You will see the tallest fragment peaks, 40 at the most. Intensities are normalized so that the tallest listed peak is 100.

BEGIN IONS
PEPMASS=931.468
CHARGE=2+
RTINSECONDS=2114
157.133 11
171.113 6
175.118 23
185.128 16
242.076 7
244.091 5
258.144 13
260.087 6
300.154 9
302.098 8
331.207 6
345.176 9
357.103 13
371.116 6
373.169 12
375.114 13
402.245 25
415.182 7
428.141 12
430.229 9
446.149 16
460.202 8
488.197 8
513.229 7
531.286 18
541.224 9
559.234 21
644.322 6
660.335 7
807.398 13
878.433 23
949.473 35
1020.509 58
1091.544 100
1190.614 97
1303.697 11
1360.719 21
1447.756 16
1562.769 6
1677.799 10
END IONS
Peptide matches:
* IADDSGIVAAAAFEEAGVR | 99%
PTMs: none
Elemental formula: C80H128N22O29
Backbone bonds with an ion: 16 of 18
Explained peaks: 175.12 is y1 +R, 331.21 is y3 +GV, 402.25 is y4 +A, 531.29 is y5 +E, 660.34 is y6 +E, 807.40 is y7 +F, 878.43 is y8 +A, 949.47 is y9 +A, 1020.51 is y10 +A, 1091.54 is y11 +A, 1190.61 is y12 +V, 1303.70 is y13 +I, 1360.72 is y14 +G, 1447.76 is y15 +S, 1562.77 is y16 +D, 1677.80 is y17 +D, 185.13 is b2 +IA, 300.15 is b3 +D, 415.18 is b4 +D, 559.23 is b6 +SG, 541.22 is b6-H2O, 157.13 is a2, 171.11 is internal GI, 242.08 is internal DSG-H2O, 258.14 is internal SGI, 260.09 is internal DSG, 302.10 is internal ADD, 373.17 is internal DSGI, 375.11 is internal DDSG

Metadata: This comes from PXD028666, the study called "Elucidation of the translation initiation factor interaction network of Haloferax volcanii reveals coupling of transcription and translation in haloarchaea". Sample organism: Haloferax volcanii. The sample: material: cytoplasmic extract, nickel affinity eluate; extract: His6-tag co-affinity isolation, tryptic digest. Proteins were digested with trypsin. Acquired on LTQ Orbitrap Velos with HCD.